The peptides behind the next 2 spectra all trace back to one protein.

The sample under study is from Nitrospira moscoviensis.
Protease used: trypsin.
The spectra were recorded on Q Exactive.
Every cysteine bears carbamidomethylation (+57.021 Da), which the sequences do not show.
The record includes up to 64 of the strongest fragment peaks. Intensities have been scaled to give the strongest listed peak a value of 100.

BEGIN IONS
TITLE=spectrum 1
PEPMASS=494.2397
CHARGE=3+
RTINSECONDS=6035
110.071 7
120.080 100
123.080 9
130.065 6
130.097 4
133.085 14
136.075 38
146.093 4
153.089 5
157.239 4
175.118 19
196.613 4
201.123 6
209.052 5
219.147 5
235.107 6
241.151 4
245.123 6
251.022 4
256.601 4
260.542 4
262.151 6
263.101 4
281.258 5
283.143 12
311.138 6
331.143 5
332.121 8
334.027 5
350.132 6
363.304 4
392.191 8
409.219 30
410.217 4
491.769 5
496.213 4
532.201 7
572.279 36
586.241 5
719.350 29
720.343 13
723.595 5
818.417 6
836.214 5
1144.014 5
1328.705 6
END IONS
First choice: EAFDSLVFYFSR, 99%
Fragment annotation:
120.08 → imm F
136.08 → imm Y
175.12 → y1
201.12 → internal SL
235.11 → internal FS
245.12 → y2-NH3
262.15 → y2
263.10 → internal FD
283.14 → internal FY-CO
311.14 → internal FY
332.12 → internal FDS-H2O
350.13 → internal FDS
392.19 → y3-NH3
409.22 → y3
532.20 → b5-H2O
572.28 → y4
719.35 → y5
818.42 → y6

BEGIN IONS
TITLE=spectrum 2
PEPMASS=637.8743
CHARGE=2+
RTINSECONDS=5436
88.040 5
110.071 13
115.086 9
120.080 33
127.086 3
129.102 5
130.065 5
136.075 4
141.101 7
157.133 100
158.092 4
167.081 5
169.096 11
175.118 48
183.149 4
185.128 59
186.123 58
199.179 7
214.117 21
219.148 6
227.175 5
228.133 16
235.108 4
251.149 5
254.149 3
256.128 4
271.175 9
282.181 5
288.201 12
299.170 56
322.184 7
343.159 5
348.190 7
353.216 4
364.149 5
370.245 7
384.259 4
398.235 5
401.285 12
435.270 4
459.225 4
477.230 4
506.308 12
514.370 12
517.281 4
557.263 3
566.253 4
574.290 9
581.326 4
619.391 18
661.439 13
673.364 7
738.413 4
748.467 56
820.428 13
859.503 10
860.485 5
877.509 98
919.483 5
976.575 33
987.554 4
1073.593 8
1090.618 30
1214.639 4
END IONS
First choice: ALNVESFLIIR, 99%
Fragment annotation:
120.08 → imm F
157.13 → a2
158.09 → y1-NH3
175.12 → y1
185.13 → b2
186.12 → internal NV-CO
199.18 → internal LI-CO
214.12 → internal NV
227.18 → internal LI
228.13 → internal LN
235.11 → internal SF
271.18 → a3
288.20 → y2
299.17 → b3
343.16 → internal NVE
348.19 → internal SFL
364.15 → internal ESF
370.25 → a4
384.26 → y3-NH3
398.24 → b4
401.29 → y3
477.23 → internal ESFL
514.37 → y4
661.44 → y5
748.47 → y6
859.50 → y7-H2O
860.49 → y7-NH3
877.51 → y7
976.58 → y8
987.55 → b9
1073.59 → y9-NH3
1090.62 → y9

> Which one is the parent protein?
Lipoprotein (NITMOv2_2289, A0A0K2GCM1).

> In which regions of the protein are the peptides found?
EAFDSLVFYFSR (92-103), ALNVESFLIIR (121-131).

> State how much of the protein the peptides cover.
23 of 205 amino acid residues (11%).